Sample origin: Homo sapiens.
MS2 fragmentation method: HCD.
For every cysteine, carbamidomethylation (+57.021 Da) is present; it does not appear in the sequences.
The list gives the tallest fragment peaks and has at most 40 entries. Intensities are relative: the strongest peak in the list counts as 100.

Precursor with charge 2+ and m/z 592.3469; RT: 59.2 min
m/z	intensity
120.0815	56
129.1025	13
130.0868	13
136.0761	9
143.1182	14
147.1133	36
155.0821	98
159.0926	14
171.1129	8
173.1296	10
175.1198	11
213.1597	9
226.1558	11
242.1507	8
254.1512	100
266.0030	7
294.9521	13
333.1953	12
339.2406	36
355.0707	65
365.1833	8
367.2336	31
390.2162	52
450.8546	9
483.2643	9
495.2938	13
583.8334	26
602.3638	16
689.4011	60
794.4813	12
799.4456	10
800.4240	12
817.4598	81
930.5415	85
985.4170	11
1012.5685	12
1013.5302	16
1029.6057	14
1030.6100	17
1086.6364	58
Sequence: PGVIQSVIGWK (99%)
Mods: none
Molecular formula: C56H90N14O14
Mass error: +2.7 ppm
Protein: Phosphatidate cytidylyltransferase 2 (CDS2, O95674)
Measured neutral mass: 1182.679 Da
Peak assignments: 254.1512 (b3); 155.0821 (b2); 930.5415 (y8); 817.4598 (y7); 689.4011 (y6); 1086.6364 (y10); 390.2162 (y3); 339.2406 (a4); 147.1133 (y1); 367.2336 (b4); 583.8334 (prec-NH3^2); 1030.6100 (y9 M+1); 602.3638 (y5); 143.1182 (IG-CO internal); 159.0926 (imm. W); 1029.6057 (y9); 129.1025 (y1-H2O); 495.2938 (b5); 130.0868 (y1-NH3); 794.4813 (b8); 333.1953 (y2); 226.1558 (a3); 799.4456 (y7-H2O); 213.1597 (VI internal); 242.1507 (IQ internal); 171.1129 (IG internal)